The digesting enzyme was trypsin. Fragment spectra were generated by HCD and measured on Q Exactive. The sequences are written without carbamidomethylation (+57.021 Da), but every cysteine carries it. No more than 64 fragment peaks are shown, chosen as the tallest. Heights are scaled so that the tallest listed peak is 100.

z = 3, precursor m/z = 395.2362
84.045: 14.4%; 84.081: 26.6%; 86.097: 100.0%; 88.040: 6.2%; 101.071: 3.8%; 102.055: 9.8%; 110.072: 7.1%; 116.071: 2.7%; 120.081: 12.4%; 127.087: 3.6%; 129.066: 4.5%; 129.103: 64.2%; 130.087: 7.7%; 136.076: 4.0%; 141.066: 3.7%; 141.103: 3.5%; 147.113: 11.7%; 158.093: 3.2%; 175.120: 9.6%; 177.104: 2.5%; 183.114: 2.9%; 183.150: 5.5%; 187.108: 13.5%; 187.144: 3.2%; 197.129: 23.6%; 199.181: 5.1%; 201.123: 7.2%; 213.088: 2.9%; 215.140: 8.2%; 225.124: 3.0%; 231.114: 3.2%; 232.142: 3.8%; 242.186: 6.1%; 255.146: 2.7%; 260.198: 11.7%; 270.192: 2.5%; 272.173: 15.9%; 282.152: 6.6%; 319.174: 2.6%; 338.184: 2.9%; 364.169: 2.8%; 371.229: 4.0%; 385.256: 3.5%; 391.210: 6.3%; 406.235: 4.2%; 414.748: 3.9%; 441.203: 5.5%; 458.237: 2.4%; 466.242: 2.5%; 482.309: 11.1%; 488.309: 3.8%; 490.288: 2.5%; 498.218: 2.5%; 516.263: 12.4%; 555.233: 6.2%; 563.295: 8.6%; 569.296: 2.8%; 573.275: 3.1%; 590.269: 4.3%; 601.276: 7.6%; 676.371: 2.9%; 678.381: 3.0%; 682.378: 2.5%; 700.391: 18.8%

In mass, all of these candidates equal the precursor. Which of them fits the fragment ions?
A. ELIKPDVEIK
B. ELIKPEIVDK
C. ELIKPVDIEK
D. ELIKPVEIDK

A - ELIKPDVEIK.

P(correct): 0.99
Assignments: imm L/I (86.097); y1-H2O (129.103); imm K-NH3 (84.081); y6 (700.391); imm E-H2O (84.045); y1 (147.113); y2 (260.198); a1 (102.055); a2 (215.140); y1-NH3 (130.087); imm D (88.040); y2-H2O (242.186); internal PDVE (441.203); y7-NH3²⁺ (406.235); y3-H2O (371.229); y7²⁺ (414.748); y4 (488.309); b2-H2O (225.124); b6-H2O (678.381); y6-H2O (682.378)